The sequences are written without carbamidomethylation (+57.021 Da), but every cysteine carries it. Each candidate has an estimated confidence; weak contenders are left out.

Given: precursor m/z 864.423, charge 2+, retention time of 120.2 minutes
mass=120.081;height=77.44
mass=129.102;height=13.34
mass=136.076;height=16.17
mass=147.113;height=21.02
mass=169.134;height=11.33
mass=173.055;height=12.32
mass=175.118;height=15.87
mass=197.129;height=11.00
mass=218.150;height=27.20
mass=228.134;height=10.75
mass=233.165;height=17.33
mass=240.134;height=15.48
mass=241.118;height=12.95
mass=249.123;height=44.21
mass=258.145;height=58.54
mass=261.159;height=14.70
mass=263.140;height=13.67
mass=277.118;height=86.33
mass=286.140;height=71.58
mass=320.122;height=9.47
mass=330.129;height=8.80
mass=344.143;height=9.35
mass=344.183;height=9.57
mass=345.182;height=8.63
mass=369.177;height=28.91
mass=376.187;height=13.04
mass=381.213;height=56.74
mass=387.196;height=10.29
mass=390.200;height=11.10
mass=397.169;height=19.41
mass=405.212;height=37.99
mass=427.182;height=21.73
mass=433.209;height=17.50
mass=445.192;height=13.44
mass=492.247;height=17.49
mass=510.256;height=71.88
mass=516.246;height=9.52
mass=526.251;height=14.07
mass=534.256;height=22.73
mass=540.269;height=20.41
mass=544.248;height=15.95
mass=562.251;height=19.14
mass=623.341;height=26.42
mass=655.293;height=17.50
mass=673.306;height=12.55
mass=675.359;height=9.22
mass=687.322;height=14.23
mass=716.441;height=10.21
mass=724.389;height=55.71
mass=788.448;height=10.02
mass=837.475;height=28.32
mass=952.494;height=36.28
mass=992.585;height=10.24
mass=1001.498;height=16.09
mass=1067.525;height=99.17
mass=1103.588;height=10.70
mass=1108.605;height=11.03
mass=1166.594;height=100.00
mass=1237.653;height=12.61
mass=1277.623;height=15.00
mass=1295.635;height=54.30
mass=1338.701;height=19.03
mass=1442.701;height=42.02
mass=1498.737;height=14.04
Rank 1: N[Deamidated]GIFEVDDITIEYAK - confident
Modifications: deamidation on N1
Molecular formula: C78H118N16O28
Monoisotopic mass: 1726.8301 Da
Matched intensity: 75%
Protein match: 3-isopropylmalate dehydratase large subunit (leuC, A0AAI8MPM1)
Protein's organism: Helicobacter cinaedi
Labelled peaks:
- y1 +K, 147.113
- y2 +A, 218.150
- y3 +Y, 381.213
- y4 +E, 510.256
- y5 +I, 623.341
- y6 +T, 724.389
- y7 +I, 837.475
- y8 +D, 952.494
- y9 +D, 1067.525
- y10 +V, 1166.594
- y11 +E, 1295.635
- y12 +F, 1442.701
- b2 +N[Deamidated]G, 173.055
- b3 +I, 286.140
- b4 +F, 433.209
- b5 +E, 562.251
- y1-H2O, 129.102
- y4-H2O, 492.247
- y11-H2O, 1277.623
- a3, 258.145
- a4, 405.212
- a5, 534.256
- int IF-CO, 233.165
- int FE-CO, 249.123
- int IF, 261.159
- int FE, 277.118
- int VDD, 330.129
- int EVD, 344.143
- int TIE, 344.183
- int FEV, 376.187
- int IFE, 390.200
- int DDIT, 445.192
- imm. F, 120.081
- imm. Y, 136.076

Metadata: The sample was prepared from Helicobacter cinaedi CCUG 18818 = ATCC BAA-847. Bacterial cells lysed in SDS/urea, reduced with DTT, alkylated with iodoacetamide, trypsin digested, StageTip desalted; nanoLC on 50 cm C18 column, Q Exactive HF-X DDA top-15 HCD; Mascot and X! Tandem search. Conditions of this sample: strain: ATCC BAA-847. Proteins were digested with trypsin.